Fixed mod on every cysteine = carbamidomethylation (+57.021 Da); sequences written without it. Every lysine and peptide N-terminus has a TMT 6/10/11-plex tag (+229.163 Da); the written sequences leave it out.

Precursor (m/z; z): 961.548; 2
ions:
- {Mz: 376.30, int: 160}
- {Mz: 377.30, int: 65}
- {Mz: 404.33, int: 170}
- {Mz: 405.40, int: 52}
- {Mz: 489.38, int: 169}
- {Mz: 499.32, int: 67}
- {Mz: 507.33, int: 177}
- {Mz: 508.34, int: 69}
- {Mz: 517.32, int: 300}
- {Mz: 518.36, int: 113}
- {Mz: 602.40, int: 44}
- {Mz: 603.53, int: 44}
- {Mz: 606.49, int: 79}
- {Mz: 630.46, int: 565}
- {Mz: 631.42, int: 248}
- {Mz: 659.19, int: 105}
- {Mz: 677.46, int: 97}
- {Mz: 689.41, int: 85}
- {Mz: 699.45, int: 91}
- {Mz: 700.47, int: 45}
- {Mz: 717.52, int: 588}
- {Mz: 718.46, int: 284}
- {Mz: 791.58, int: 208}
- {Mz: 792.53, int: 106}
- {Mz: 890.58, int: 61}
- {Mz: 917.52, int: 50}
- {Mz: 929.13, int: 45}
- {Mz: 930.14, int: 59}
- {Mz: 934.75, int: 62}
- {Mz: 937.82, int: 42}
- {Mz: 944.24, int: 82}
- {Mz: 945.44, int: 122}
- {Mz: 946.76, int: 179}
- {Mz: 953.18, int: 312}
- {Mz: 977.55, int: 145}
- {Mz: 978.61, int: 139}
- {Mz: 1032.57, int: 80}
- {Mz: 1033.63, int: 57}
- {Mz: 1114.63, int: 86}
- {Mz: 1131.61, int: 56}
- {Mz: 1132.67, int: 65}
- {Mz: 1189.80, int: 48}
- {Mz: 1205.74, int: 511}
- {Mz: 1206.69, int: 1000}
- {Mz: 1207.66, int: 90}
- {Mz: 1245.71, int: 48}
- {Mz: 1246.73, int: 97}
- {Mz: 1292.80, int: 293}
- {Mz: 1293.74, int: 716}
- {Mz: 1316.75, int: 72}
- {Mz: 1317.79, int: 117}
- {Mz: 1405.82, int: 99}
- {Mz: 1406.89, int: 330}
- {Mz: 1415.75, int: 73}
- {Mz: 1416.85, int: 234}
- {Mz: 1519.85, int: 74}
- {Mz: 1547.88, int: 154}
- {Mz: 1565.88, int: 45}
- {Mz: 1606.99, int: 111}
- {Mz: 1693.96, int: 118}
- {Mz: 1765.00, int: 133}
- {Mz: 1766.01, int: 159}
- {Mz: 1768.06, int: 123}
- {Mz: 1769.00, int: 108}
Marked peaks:
507.33: y2
606.49: y3
677.46: y4
791.58: y5
890.58: y6
977.55: y7
1205.74: y9
1292.80: y10
1405.82: y11
404.33: b2
517.32: b3
630.46: b4
717.52: b5
945.44: b7
1032.57: b8
1131.61: b9
1245.71: b10
1316.75: b11
1415.75: b12
499.32: b3-H2O
699.45: b5-H2O
602.40: a4
689.41: a5
917.52: a7
376.30: y1 or a2
489.38: a3 or y2-H2O
405.40: b2 iso1
508.34: y2 iso1
518.36: b3 iso1
631.42: b4 iso1
718.46: b5 iso1
792.53: y5 iso1
1033.63: b8 iso1
Plausible peptides:
1. SSLLSPMSVNAVMK (99%)
PTMs: only the fixed ones | Matched intensity: 52% | Bond coverage: 10 of 13 | Source protein: T-complex protein 1 subunit delta (CCT4, P50991) | Location: 180-193 | Taxon: Homo sapiens | Observed mass: 1921.081 Da | Termini: one end was not made by the enzyme

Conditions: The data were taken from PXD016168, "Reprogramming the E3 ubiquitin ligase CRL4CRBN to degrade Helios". The biological source of the sample is Homo sapiens. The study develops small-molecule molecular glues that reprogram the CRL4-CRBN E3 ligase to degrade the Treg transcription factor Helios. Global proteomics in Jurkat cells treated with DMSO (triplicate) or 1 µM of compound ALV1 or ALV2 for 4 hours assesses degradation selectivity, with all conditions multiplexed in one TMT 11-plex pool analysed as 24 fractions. Sample details: run type: fraction series; strain: Jurkat; material: cells; health: T-cell acute lymphoblastic leukemia cell line; time: 4 hours; tmt channels: vehicle (DMSO) x3, ALV1 1 µM, ALV2 1 µM; fraction: 23. Proteins were subjected to digestion with trypsin. Acquired on Orbitrap Fusion Lumos with CID. Low-resolution MS/MS; allow 0.5 m/z on fragment masses.